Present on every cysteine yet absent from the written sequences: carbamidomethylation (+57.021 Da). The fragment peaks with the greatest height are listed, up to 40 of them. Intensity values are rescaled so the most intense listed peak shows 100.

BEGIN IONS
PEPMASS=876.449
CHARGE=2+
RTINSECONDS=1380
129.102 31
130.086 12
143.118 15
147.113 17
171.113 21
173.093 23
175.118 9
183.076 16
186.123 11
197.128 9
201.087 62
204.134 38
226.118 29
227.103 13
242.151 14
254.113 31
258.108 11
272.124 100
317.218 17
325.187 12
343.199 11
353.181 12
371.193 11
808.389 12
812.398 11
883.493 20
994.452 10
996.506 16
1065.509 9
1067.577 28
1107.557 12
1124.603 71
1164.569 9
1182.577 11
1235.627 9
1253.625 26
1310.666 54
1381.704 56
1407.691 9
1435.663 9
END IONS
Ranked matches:
- EAAVAGEGPSPRSPELGK (very high, 99%)
Modifications: none | Chemical formula: C74H122N22O27 | Monoisotopic mass: 1750.8850 Da | Intensity explained: 81% | Bond coverage: 10 of 17 | Measured neutral mass: 1750.883 Da | Stretches of unproven order: E1-A2, G6-E7, P9-S10, P11-E15
Peak labels:
y1 +K	147.113
y2 +G	204.134
y3 +L	317.218
y8	883.493
y10 +PS	1067.577
y11 +G	1124.603
y13 +GE	1310.666
y14 +A	1381.704
b2 +EA	201.087
b3 +A	272.124
b4 +V	371.193
b15	1435.663
y1-H2O	129.102
y1-NH3	130.086
y2-H2O	186.123
y12-H2O	1235.627
b2-H2O	183.076
b3-H2O	254.113
b4-H2O	353.181
a2	173.093
a4	343.199
a15	1407.691
AV-CO internal	143.118
AV internal	171.113
PE internal	227.103
AAV internal	242.151
AGE internal	258.108

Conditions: Sample details: run type: standard. Ions fragmented via HCD. No biological sample was used; the peptides were synthesised.